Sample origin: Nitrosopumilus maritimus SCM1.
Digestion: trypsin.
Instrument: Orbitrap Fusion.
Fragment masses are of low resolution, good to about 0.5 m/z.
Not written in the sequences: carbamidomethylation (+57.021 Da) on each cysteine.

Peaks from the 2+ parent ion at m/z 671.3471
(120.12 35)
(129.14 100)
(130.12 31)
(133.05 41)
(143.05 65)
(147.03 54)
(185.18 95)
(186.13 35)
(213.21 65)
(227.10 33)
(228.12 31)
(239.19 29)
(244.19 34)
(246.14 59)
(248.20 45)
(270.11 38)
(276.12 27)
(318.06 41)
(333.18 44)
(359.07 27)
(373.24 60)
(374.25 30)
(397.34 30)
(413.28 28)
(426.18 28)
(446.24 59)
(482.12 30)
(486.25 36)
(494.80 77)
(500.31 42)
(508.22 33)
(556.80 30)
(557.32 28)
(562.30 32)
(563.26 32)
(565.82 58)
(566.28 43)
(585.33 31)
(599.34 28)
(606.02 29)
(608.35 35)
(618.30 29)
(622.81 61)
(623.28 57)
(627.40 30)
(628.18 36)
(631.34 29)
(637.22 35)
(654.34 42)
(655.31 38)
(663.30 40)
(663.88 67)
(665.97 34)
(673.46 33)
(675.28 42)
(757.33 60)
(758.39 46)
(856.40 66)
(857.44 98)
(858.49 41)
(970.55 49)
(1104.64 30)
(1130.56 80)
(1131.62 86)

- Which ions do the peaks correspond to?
  129.14 y1-H2O, 147.03 y1, 185.18 a2, 213.21 b2, 373.24 b3, 486.25 b4, 557.32 a5, 585.33 b5, 606.02 y10-H2O 2+, 628.18 y5, 757.33 y6, 856.40 y7

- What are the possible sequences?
  LVCIVEESQHK
P(correct): 99%

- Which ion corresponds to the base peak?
  m/z 129.14 is assigned as y1-H2O, that is, the last residue (K), charge 1+ after loss of water.

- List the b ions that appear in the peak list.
  b2, b3, b4 and b5.